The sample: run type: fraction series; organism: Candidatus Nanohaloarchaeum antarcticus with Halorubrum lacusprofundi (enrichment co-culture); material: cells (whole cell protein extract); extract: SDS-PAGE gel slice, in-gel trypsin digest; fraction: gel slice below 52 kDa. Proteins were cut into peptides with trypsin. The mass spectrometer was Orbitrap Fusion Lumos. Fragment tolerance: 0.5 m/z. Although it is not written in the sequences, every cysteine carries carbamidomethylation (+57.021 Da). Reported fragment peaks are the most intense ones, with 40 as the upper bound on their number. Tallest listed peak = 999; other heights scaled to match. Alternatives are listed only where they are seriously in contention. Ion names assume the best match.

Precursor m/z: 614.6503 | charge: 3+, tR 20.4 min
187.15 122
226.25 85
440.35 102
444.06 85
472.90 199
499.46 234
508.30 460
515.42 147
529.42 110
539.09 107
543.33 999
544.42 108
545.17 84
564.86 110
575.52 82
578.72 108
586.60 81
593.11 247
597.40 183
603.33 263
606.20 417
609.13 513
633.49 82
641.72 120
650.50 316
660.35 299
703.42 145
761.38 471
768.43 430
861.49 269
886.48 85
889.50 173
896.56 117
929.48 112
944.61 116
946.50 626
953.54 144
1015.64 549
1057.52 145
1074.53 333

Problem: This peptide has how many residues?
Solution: Residues: 16.

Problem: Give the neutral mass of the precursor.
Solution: Mass (neutral) 1840.929 Da, computed as (m/z − 1.00728) × 3.

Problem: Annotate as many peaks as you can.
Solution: 543.33 b5, 946.50 y8, 761.38 y6, 768.43 b7, 1074.53 y9, 650.50 y11++, 660.35 y5, 603.33 y4, 889.50 y7, 1057.52 y9-NH3, 953.54 b9, 896.56 b8, 929.48 y8-NH3, 544.42 b5 isotope, 440.35 y3

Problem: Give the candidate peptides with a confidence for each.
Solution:
#1 VRSTVPQQGQTGYHQR (99%)

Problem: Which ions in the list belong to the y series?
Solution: y3, y4, y5, y6, y7, y8, y9 and y11.

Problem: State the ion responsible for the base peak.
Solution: The annotation at m/z 543.33 is b5, which stands for the first 5 residues (VRSTV), charge 1+.

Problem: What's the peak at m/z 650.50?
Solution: That peak, m/z 650.50, is y11++: the last 11 residues (PQQGQTGYHQR), charge 2+.